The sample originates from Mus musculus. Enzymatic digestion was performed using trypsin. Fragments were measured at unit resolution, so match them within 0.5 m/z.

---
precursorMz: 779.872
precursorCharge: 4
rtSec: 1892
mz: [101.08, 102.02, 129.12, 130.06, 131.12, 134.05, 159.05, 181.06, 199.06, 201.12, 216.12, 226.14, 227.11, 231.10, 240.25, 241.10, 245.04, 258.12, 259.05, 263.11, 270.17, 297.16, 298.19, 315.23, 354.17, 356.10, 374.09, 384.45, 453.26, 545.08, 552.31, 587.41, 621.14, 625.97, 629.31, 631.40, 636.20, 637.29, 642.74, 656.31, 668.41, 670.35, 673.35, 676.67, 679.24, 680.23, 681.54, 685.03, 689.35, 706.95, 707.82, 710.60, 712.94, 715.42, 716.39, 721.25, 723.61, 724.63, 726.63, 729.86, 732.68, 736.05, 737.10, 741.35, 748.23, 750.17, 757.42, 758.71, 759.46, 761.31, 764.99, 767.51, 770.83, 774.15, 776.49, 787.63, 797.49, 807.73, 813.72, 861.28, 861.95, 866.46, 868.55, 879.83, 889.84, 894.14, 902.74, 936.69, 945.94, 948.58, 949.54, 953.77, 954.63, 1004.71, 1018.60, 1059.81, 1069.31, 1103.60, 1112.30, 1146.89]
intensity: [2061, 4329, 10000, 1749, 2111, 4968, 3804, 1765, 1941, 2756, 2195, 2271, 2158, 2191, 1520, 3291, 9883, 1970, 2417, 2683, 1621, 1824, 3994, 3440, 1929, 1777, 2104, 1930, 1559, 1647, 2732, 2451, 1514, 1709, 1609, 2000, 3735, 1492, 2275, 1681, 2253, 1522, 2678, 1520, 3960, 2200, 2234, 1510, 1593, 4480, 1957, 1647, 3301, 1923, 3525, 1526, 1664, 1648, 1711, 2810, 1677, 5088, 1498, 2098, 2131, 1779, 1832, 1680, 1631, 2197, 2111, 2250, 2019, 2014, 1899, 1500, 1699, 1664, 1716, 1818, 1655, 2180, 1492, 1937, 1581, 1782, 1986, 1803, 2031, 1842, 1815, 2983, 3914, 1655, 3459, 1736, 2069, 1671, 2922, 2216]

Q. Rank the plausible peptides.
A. KWPQQVVQKKPAQETEETSSQESAEED
Probability correct: 0.99

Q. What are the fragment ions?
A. 101.08 a1; 134.05 y1; 159.05 imm W; 263.11 y2; 297.16 b2-H2O; 298.19 b2-NH3; 315.23 b2; 374.09 y3-H2O; 625.97 b10^2+; 636.20 b16^3+; 668.41 b5; 679.24 y6; 680.23 y6 isotope; 712.94 b18^3+; 767.51 b6; 774.15 b13^2+; 866.46 b7; 953.77 b16^2+; 1112.30 b19^2+

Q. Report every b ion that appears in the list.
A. b2, b5, b6, b7, b10, b13, b16, b18 and b19.

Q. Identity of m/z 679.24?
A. The ion at m/z 679.24 is y6, corresponding to the last 6 residues (ESAEED), charge 1+.